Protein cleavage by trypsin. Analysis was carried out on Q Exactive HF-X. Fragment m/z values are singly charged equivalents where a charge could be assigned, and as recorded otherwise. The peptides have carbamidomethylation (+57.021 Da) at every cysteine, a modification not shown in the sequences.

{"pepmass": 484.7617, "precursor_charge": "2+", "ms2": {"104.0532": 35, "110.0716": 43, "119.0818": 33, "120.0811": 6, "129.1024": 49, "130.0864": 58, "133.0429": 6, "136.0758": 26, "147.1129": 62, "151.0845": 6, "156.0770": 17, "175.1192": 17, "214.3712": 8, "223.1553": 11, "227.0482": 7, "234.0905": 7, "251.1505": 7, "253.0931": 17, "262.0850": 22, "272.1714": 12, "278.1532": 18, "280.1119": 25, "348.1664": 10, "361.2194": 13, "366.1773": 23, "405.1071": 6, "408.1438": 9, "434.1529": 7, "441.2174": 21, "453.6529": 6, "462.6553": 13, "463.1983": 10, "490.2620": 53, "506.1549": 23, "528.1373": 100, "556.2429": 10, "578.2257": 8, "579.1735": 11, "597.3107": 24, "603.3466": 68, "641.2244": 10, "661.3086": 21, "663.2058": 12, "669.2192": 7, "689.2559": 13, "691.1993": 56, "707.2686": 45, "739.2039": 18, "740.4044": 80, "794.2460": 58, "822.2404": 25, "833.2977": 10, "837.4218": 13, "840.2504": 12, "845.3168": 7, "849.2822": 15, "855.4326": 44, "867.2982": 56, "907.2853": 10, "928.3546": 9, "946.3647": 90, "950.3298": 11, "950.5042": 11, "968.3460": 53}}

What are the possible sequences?
IN[Deamidated]HIESVR 0.99

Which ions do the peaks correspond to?
175.1192 (y1); 361.2194 (y3); 490.2620 (y4); 603.3466 (y5); 740.4044 (y6); 855.4326 (y7); 366.1773 (b3); 837.4218 (y7-H2O); 110.0716 (imm. H)

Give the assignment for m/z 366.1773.
Assignment for m/z 366.1773: b3, i.e. the first 3 residues (INH), charge 1+.

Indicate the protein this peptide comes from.
Fetuin-B (hrg.L, A0A1L8G9Z5), residues 186 to 193 (other genes whose proteins hold it: 1).

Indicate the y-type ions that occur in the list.
y1, y3, y4, y5, y6 and y7.